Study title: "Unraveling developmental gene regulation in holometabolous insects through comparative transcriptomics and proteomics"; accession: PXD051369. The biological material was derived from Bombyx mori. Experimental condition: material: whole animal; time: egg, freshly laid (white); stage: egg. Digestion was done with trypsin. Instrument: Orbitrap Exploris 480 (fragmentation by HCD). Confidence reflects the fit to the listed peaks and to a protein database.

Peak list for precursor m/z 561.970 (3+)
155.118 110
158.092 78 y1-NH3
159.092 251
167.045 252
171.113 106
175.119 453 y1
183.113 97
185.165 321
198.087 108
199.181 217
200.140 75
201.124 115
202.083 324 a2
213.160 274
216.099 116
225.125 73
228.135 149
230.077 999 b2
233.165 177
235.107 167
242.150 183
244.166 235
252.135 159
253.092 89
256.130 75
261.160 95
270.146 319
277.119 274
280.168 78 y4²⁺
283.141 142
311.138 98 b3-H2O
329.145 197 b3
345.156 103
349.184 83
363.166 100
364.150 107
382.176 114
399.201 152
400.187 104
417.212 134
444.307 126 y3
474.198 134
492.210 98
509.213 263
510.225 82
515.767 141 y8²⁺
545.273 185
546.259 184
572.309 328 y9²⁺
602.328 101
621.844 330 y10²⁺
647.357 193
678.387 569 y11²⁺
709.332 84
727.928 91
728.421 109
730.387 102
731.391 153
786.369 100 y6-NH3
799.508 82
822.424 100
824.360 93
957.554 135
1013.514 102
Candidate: (cam)-DGVLVINIEDDRIR - doubtful, 35%
Observed mass: 1682.888 Da